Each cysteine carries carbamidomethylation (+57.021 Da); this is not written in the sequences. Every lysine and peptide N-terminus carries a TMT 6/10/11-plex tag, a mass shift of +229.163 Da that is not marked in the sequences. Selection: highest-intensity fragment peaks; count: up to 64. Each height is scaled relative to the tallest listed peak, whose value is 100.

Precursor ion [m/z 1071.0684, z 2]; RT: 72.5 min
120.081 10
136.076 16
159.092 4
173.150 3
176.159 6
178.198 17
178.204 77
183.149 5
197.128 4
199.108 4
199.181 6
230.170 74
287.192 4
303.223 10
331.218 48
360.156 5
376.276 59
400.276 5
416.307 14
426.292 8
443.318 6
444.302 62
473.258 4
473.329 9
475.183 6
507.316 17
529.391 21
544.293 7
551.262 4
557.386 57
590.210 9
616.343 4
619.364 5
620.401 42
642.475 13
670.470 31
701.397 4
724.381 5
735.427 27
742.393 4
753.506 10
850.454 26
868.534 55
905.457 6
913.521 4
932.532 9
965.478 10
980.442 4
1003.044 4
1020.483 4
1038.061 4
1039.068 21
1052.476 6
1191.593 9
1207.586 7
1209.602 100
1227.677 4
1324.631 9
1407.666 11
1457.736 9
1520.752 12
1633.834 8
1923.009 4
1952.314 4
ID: TIILM(ox)DPFDDDLMK
Reliability: 0.99
PTMs: oxidation on M5
Monoisotopic mass: 2140.1202 Da
Precursor error: +1.0 ppm
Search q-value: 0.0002
Species: Mus musculus
Ion assignments: 120.081 -> imm(F), 230.170 -> tag ion, 303.223 -> a1, 331.218 -> b1, 360.156 -> internal-DPF, 376.276 -> y1, 416.307 -> a2, 426.292 -> b2-18, 444.302 -> b2, 475.183 -> internal-DPFD, 507.316 -> y2, 529.391 -> a3, 557.386 -> b3, 590.210 -> internal-PFDDD, 620.401 -> y3, 642.475 -> a4, 670.470 -> b4, 735.427 -> y4, 753.506 -> b5-64, 850.454 -> y5, 868.534 -> b6-64, 932.532 -> b6, 965.478 -> y6, 1039.068 -> parent-64^2, 1191.593 -> y8-18, 1209.602 -> y8, 1227.677 -> b9-64, 1324.631 -> y9, 1407.666 -> y10-64, 1457.736 -> b11-64, 1520.752 -> y11-64, 1633.834 -> y12-64

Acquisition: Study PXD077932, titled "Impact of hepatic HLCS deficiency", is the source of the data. Taxon: Mus musculus. Conditions of this sample: run type: fraction series; material: liver; genotype: Hlcs floxed; time: 24 h fasted; tmt mix: eGFP-injected control and iCre-injected Hlcs liver knockout; fraction: 4. The proteins underwent trypsin digestion. Data were collected with HCD fragmentation on Orbitrap Fusion Lumos.